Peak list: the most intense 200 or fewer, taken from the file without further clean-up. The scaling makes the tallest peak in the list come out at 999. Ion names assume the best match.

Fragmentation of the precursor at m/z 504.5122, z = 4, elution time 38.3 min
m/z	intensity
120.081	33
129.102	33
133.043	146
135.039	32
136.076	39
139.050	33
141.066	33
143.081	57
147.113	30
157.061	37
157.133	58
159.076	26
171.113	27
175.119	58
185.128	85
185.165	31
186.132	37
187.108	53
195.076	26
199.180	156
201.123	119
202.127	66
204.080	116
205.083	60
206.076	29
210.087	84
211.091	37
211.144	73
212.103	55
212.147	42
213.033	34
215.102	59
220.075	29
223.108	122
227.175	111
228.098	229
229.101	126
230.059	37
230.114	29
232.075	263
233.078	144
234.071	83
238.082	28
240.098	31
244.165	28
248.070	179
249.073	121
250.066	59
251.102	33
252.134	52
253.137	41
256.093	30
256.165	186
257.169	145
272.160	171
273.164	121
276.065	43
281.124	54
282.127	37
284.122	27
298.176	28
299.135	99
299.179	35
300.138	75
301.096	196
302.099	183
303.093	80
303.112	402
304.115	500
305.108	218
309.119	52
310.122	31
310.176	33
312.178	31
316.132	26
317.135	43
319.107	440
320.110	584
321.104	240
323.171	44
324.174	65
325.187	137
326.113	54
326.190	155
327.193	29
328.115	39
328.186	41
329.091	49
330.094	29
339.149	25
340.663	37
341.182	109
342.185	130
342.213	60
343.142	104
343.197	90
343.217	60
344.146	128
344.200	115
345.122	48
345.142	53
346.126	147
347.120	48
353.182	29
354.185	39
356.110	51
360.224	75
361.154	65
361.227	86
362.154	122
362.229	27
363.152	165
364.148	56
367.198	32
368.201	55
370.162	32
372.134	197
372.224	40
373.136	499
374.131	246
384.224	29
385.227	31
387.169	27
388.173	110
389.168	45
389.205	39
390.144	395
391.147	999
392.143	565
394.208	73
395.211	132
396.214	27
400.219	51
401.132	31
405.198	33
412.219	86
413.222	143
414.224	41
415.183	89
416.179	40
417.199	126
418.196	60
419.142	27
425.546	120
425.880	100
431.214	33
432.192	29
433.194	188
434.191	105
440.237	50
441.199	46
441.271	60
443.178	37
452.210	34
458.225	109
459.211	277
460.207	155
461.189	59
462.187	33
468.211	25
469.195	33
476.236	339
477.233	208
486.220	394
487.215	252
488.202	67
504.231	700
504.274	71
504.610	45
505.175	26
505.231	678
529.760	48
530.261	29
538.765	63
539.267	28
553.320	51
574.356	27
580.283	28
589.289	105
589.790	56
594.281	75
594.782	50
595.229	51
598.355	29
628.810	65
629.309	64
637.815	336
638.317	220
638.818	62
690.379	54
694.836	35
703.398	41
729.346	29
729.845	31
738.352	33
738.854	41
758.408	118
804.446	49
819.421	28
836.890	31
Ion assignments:
| m/z | ion |
|---|---|
| 175.119 | y1+ +R |
| 312.178 | y2+ +H |
| 440.237 | y3+ +Q |
| 553.320 | y4+ +L |
| 690.379 | y5+ +H |
| 819.421 | y6+ +E |
| 538.765 | y8++ +EQ |
| 589.289 | y9++ +T |
| 637.815 | y10++ +P |
| 425.546 | y10+++ |
| 694.836 | y11++ +N |
| 738.352 | y12++ +S |
| 227.175 | b2+ +IL |
| 441.271 | b4+ +VD |
| 529.760 | y8-H2O++ |
| 580.283 | y9-H2O++ |
| 628.810 | y10-H2O++ |
| 729.346 | y12-H2O++ |
| 729.845 | y12-NH3++ |
| 836.890 | y14-NH3++ |
| 199.180 | a2+ |
| 425.880 | y10+++ isotope |
| 530.261 | y8-H2O++ isotope |
| 539.267 | y8++ isotope |
| 589.790 | y9++ isotope |
| 629.309 | y10-H2O++ isotope |
| 638.317 | y10++ isotope |
| 638.818 | y10++ 2nd isotope |
| 738.854 | y12++ isotope |
Suggested sequence: ILVDVSNPTEQEHLQHR
Estimated confidence: 90%
PTMs: none
Monoisotopic mass: 2014.0232 Da
Bonds covered: 13 of 16
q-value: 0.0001
Protein: Metalloreductase STEAP3 (STEAP3, Q658P3)
Species: Homo sapiens
Order not fixed by the main ion series: V3-D4, E10-Q11

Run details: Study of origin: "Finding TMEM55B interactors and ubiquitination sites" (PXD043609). Organism: Homo sapiens. The sample: strain: U2OS; material: cells; genotype: overexpression of TMEM55B-GFP; extract: GFP immunoprecipitation, gel bands. The protease here was trypsin. The fragmentation method was HCD, and the measurements were made on Orbitrap Fusion Lumos.